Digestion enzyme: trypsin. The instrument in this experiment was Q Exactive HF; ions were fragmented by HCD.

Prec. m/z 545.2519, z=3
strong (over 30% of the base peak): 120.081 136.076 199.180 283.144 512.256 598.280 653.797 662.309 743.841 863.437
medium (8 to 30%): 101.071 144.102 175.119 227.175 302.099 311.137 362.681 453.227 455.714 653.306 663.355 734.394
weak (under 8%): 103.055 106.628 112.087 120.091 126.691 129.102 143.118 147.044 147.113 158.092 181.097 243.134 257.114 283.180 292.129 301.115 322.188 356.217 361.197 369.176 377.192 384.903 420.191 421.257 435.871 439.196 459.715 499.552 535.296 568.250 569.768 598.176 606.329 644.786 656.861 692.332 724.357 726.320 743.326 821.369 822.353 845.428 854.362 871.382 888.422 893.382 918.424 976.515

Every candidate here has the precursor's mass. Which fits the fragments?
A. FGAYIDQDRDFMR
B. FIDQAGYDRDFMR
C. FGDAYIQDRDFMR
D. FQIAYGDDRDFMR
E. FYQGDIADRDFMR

E. For the b and y ions, the match counts are 9 for A, 7 for B, 7 for C, 7 for D and 14 for E.

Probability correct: 99%
Peak assignments: 101.07 -> immonium Q | 112.09 -> immonium R-NH3 | 120.08 -> immonium F | 136.08 -> immonium Y | 158.09 -> y1-NH3 | 175.12 -> y1 | 283.14 -> a2 | 292.13 -> YQ internal | 301.12 -> QGD internal | 311.14 -> b2 | 362.68 -> y5^2 | 420.19 -> y6^2 | 439.20 -> b3 | 453.23 -> y3 | 455.71 -> y7^2 | 512.26 -> y8^2 | 568.25 -> y4 | 569.77 -> y9^2 | 598.28 -> y10^2 | 653.31 -> y11-H2O^2 | 653.80 -> y11-NH3^2 | 662.31 -> y11^2 | 724.36 -> y5 | 743.84 -> y12^2 | 821.37 -> y6-H2O | 822.35 -> y6-NH3
Probably co-isolated: LIEAGANVFR/2 at m/z 545.31, with 227.18 -> b2 | 322.19 -> y2 | 356.22 -> b3 | 421.26 -> y3 | 535.30 -> y4 | 663.36 -> y6 | 734.39 -> y7 | 863.44 -> y8 | 976.52 -> y9